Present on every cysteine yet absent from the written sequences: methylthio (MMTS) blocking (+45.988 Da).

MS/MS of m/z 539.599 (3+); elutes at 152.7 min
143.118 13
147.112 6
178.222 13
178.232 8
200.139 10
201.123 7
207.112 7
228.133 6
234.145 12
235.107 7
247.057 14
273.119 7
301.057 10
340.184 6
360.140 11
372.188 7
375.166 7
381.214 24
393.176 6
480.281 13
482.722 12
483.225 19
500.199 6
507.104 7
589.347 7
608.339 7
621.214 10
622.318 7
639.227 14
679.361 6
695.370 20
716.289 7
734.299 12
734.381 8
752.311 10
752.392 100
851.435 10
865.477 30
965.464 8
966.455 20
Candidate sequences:
  FSSAPCLLGSQVFSK (confidence 99%)
Formula: C72H113N17O21S2 | Matched intensity: 68% | Cleavages seen: 11 of 14 | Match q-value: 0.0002 | Protein: E3 ubiquitin-protein ligase TRIM35 (Trim35, Q8C006) | Location: 339-353 | Measured neutral mass: 1615.775 Da | Residues whose order the peaks leave open: F1-S2, S3-A4, P5-C6
Fragment annotation: {"y1 +K": 147.11, "y2 +S": 234.15, "y3 +F": 381.21, "y4 +V": 480.28, "y5 +Q": 608.34, "y6 +S": 695.37, "y7 +G": 752.39, "y8 +L": 865.48, "b2 +FS": 235.11, "b4 +SA": 393.18, "b6 +PC": 639.23, "b7 +L": 752.31, "y7-H2O": 734.38, "b4-H2O": 375.17, "b6-H2O": 621.21, "b7-H2O": 734.30, "a2": 207.11, "int QV-CO": 200.14, "int QV": 228.13, "int PC": 247.06, "int GSQ": 273.12, "int PCL": 360.14, "int GSQV": 372.19}

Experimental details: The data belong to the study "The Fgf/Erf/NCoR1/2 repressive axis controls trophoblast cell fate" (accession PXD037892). The specimen is from Mus musculus. Digested with trypsin. Ion dissociation was performed by HCD.